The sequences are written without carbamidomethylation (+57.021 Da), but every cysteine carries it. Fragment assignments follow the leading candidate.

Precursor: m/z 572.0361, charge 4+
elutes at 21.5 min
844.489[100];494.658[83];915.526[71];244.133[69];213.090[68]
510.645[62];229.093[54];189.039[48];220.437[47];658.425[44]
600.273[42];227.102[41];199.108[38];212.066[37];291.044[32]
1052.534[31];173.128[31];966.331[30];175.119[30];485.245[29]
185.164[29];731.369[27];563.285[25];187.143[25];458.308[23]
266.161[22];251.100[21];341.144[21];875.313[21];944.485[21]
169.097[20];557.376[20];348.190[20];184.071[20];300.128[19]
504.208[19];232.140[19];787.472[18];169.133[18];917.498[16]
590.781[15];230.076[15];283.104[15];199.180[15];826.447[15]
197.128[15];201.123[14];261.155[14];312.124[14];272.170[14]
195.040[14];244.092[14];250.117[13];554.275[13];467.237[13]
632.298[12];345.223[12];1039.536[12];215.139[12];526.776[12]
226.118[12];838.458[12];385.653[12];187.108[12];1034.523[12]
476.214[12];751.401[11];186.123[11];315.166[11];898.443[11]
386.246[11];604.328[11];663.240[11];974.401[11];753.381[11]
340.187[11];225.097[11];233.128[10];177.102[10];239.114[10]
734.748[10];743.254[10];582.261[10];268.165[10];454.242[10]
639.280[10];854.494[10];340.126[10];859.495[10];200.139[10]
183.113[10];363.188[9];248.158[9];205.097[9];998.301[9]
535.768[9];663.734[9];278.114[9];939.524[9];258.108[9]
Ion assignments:
  261.155 y2+
  348.190 y3+
  485.245 y4+
  600.273 y5+
  826.447 y7+
  1052.534 y9+
  526.776 y9++
  753.381 y13++
  504.208 b4+
  467.237 y4-H2O+
  582.261 y5-H2O+
  1034.523 y9-H2O+
  233.128 a2+
  476.214 a4+
Peptide: YPENYLSTHKPELLN[Deamidated]HSNK (confidence 0.90)
Modifications: deamidation on N15; Monoisotopic mass: 2284.1124 Da; Intensity explained: 12%; Bonds covered: 8 of 18; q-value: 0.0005; Measured neutral mass: 2284.115 Da; Order not shown by the fragments: Y1-N4, Y5-L6, S7-K10, P11-E12, N18-K19

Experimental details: Biological source: Plasmodium falciparum 3D7. Sample details: genotype: episomal PfRbx1-myc expression; treatment: Myc-Trap immunoprecipitation; extract: anti-Myc immunoprecipitate eluate. Protease for the digest: trypsin. The instrument in this experiment was Q Exactive HF; ions were fragmented by HCD.